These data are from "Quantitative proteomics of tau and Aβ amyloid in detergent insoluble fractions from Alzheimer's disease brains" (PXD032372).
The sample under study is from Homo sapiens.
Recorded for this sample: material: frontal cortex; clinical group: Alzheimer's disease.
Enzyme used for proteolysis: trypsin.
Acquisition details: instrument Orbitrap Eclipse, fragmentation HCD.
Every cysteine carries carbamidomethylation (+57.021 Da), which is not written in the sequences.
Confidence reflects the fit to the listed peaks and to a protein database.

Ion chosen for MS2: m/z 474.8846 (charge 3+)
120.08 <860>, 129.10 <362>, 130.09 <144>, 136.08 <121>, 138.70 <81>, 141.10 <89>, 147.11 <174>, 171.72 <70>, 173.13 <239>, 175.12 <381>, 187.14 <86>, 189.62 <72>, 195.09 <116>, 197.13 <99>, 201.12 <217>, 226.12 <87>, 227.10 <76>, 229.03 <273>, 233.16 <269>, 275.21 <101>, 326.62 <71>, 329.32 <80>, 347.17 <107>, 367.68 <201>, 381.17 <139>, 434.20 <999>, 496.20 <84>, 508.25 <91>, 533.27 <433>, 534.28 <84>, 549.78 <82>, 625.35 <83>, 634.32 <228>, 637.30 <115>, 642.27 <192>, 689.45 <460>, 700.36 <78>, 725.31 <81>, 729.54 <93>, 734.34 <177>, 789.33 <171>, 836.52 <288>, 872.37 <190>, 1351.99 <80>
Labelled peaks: F immonium 120.08, internal-TV-28 173.13, y1 175.12, internal-HG 195.09, internal-TV 201.12, y3 347.17, y4 434.20, y5 533.27, y6 634.32, b6 642.27, b7 789.33, b8-18 872.37
Peptide call: DQHGFGFTVSGDR
Confidence: 0.99
Also possible: none
Calculated monoisotopic mass: 1421.6324 Da
Error: -0.3 ppm
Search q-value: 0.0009
Source protein: Rho guanine nucleotide exchange factor 11 (ARHGEF11, O15085)
Protein positions: 53-65
Residues whose order the peaks leave open: D1-G6, G11-D12